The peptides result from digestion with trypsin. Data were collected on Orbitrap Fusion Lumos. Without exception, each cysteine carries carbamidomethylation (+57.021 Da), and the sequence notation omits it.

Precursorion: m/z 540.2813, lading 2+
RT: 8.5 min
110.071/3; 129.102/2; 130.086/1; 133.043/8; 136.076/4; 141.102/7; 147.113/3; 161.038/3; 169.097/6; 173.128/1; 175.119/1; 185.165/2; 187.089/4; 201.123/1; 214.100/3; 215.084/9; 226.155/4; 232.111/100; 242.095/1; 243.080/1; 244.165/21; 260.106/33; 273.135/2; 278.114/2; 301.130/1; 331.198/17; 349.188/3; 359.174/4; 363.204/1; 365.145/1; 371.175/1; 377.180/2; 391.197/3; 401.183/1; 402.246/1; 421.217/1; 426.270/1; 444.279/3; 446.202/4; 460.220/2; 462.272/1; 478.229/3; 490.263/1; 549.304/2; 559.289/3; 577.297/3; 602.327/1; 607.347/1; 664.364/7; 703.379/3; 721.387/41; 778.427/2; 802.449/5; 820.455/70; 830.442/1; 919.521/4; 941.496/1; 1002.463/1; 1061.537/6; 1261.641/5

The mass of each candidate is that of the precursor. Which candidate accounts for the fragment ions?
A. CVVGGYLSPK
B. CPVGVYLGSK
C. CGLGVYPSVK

The answer is A. Tally of matched b and y ions: 11 for A, 2 for B and 2 for C.

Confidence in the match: confident, 99%
Explained peaks:
  129.102 y1-H2O
  130.086 y1-NH3
  133.043 a1
  136.076 immonium Y
  147.113 y1
  173.128 LS-CO internal
  201.123 LS internal
  226.155 y2-H2O
  232.111 a2
  242.095 b2-H2O
  244.165 y2
  260.106 b2
  278.114 GGY internal
  331.198 y3
  359.174 b3
  377.180 VGGY internal
  391.197 GGYL internal
  426.270 y4-H2O
  444.279 y4
  607.347 y5
  664.364 y6
  703.379 y7-H2O
  721.387 y7
  802.449 y8-H2O
  820.455 y8
  919.521 y9